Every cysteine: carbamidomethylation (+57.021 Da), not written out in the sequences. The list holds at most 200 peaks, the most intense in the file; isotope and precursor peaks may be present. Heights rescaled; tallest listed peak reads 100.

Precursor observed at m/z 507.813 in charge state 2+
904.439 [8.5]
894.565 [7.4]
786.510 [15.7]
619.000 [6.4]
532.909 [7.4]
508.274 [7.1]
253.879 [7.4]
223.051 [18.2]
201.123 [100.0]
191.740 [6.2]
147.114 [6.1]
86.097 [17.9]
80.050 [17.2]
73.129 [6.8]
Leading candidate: DLGSLLGIVK
Assignment confidence: 60%
Lower-ranked matches: anything else 40%
Matched peaks:
- 147.114: y(1) +K
- 786.510: y(8)
- 201.123: a(2)
- 86.097: Imm-L/I

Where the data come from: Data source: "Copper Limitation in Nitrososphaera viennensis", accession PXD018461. The specimen is from Nitrososphaera viennensis EN76. Conditions of this sample: strain: EN76; material: cells; treatment: copper limitation (TETA chelator); time: 13 days; extract: TRIzol protein extract. The sample was digested using trypsin. For these measurements the instrument was Q Exactive Plus. These are deconvoluted peaks, so an ion of higher charge, the precursor included, can appear at its 1+ m/z.